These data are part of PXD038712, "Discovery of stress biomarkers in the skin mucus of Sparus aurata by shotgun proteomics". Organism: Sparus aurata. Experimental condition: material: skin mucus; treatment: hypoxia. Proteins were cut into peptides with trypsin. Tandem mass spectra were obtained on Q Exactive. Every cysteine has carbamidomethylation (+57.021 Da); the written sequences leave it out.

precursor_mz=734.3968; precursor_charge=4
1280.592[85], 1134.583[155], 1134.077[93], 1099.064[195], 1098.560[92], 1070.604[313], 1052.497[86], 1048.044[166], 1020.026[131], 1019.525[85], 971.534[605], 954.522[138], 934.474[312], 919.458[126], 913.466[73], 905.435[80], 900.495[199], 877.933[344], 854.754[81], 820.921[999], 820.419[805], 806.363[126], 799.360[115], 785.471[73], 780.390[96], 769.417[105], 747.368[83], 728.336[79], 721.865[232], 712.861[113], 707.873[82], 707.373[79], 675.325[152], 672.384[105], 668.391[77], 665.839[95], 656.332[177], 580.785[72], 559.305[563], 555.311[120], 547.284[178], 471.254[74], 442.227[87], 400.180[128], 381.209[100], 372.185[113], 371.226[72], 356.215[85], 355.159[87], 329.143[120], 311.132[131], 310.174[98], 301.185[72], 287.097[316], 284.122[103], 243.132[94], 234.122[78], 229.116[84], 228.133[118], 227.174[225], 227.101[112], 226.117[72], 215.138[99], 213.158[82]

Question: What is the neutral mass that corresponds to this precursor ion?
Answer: Result 2933.558 Da; calc: (m/z − 1.00728) × 4.

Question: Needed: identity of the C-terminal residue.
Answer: Lysine, written K.

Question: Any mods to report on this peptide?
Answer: None to report.

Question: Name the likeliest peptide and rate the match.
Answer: LLEAQIATGGIIDPEESHRVPVEVAYK (confidence 99%)

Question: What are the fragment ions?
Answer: b2 at 227.17 | int. GGI at 228.13 | y2 at 310.17 | int. EAQ-H2O at 311.13 | int. EAQ at 329.14 | b3 at 356.22 | y3 at 381.21 | int. LEAQ at 442.23 | y14(3+) at 547.28 | b5 at 555.31 | b6 at 668.39 | y12(2+) at 707.37 | y12(2+)+i at 707.87 | y14(2+) at 820.42 | y14(2+)+i at 820.92 | y15(2+) at 877.93 | y16(2+) at 934.47 | b10 at 954.52 | y18(2+) at 1019.53 | y18(2+)+i at 1020.03 | y19(2+) at 1048.04 | y20(2+) at 1098.56 | y20(2+)+i at 1099.06 | y21(2+) at 1134.08 | y21(2+)+i at 1134.58